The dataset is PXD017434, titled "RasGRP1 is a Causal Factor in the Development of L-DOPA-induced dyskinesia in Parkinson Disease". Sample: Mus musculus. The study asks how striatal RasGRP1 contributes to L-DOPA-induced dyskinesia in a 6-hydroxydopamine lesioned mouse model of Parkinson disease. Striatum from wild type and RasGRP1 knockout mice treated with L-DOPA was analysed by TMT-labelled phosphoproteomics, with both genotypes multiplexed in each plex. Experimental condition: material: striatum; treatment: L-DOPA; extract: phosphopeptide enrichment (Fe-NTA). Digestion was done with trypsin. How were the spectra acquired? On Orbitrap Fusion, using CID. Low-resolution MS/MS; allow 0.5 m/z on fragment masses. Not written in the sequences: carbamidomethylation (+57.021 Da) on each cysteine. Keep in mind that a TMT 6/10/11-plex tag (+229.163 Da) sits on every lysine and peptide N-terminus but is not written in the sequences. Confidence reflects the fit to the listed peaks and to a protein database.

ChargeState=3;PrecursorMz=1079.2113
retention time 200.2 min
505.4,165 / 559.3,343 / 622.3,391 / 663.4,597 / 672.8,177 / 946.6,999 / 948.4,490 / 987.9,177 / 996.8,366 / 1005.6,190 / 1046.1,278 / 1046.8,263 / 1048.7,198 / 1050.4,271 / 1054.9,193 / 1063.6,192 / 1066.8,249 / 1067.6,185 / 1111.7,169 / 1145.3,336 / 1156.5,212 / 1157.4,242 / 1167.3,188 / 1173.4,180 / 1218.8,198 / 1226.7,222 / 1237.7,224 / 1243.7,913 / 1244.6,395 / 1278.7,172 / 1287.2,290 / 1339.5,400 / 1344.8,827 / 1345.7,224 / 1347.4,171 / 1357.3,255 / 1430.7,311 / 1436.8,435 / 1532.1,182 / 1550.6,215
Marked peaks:
  505.4 y2
  663.4 y4
  948.4 y7
  1243.7 y10
  622.3 y10++
  1344.8 y11
  1005.6 y17++
  1339.5 y22++
  559.3 b3
  1436.8 b10
  946.6 b14++
  1287.2 b21++
  1430.7 b24++
  987.9 b15-H2O++
  1357.3 b23-H2O++
  1046.8 precursor-H3PO4+++
  1244.6 y10 isotope
  1345.7 y11 isotope
Best hit: SLEPCDNT(+79.97)PIIDNITPVVDGISAEK (fairly high, 85%); alternatively S(+79.97)LEPCDNTPIIDNITPVVDGISAEK (very low, 5%)
Same sequence; the site is what is uncertain.
Molecular formula: C131[13C]8H230N31[15N]2O50PS
Calculated mass: 3234.6137 Da
Share of listed intensity explained: 61%
Cleavages seen: 9 of 24
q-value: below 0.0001
Observed mass: 3234.612 Da
Residues the ladder does not order: S1-E3, P4-T8, P9-I10, I11-I14, P16-V18, D19-I21, S22-A23